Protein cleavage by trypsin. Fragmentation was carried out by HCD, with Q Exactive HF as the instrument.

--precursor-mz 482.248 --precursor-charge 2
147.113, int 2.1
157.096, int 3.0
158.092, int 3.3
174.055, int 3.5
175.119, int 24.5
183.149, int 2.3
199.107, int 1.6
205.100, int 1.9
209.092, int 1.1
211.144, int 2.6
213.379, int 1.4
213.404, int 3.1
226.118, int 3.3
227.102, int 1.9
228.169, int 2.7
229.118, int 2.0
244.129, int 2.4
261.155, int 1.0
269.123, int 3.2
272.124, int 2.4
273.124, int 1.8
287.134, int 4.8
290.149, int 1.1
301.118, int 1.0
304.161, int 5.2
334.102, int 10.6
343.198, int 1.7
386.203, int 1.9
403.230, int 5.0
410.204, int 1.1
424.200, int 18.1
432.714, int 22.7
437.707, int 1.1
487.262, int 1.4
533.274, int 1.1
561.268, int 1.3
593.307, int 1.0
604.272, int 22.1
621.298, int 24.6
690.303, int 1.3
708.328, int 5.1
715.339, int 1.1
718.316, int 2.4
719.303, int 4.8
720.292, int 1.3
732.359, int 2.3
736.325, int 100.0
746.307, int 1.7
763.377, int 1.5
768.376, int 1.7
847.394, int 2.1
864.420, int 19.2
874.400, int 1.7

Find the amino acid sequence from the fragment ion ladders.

At charge 2+, a precursor m/z of 482.248 gives a neutral mass of 962.481 Da.

y series, reading in from the C-terminus, initial value water plus a proton (19.018):
y1 175.119: +156.101 = R
y2 304.161: +129.042 = E
y3 403.230: +99.069 = V
y? 621.298: +218.068 = a gap, perhaps A + M(+15.99), or M + S
y? 736.325: +115.027 = D
y? 864.420: +128.095 = K
From the final y ion to the full peptide (MH+): 99.07 = V

b ions in order from the N-terminus, measured from a proton (1.007):
b2 228.169: +227.162 = a gap, perhaps K + V
b3 343.198: +115.029 = D
b? 561.268: +218.070 = a gap, perhaps A + M(+15.99), or M + S
Last b ion to MH+ minus water: 384.21 = a gap that this step does not resolve

These singly charged ions give only part of the sequence: VKD[218.070]VER.

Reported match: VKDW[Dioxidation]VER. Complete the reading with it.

218.070 Da is W[Dioxidation], whose residues add up to 218.069.
Whole peptide: calculated 962.482 Da, measured 962.481.

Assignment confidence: 90%
Fragment matches: 158.092 -> y1-NH3, 175.119 -> y1, 211.144 -> b2-NH3, 228.169 -> b2, 229.118 -> VE internal, 244.129 -> KD internal, 287.134 -> y2-NH3, 304.161 -> y2, 334.102 -> DW[Dioxidation] internal, 343.198 -> b3, 386.203 -> y3-NH3, 403.230 -> y3, 424.200 -> y6-NH3++, 432.714 -> y6++, 533.274 -> a4, 561.268 -> b4, 604.272 -> y4-NH3, 621.298 -> y4, 718.316 -> y5-H2O, 719.303 -> y5-NH3, 736.325 -> y5, 847.394 -> y6-NH3, 864.420 -> y6